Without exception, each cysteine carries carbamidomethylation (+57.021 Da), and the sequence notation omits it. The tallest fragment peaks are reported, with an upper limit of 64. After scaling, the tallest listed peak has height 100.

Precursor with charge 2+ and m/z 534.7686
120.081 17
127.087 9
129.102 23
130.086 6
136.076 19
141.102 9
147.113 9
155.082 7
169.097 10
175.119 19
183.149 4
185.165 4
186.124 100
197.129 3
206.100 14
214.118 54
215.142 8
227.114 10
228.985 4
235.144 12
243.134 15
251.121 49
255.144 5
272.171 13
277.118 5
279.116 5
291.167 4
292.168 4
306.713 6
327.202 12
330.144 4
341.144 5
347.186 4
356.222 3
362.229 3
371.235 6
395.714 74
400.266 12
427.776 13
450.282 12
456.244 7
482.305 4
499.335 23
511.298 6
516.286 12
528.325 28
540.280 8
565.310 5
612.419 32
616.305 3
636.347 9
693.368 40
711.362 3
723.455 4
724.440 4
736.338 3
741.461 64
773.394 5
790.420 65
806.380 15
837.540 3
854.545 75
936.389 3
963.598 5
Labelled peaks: {"y1 +R": 175.119, "y3 +FK": 450.282, "y4 +D": 565.310, "y5 +A": 636.347, "y6 +G": 693.368, "y6^2": 347.186, "y7 +P": 790.420, "y7^2": 395.714, "b2 +MF": 279.116, "y7-NH3": 773.394, "a2": 251.121, "int PGAD": 341.144, "int PGADFK": 616.305, "imm F": 120.081}
Match: MFPGADFKR
Estimated probability: 0.99
Alternatives: nothing close
Modified residues: none
Formula: C49H73N13O12S
Monoisotopic mass: 1067.5222 Da
Explained intensity: 31%
Cleavages seen: 6 of 8
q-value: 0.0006
Order not shown by the fragments: M1-F2, F7-K8

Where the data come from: Conditions of this sample: organism: Metallosphaera javensis; material: whole cells; treatment: none (host monoculture). The protein sample was treated with trypsin for digestion. Acquired on Orbitrap Exploris 480 with HCD.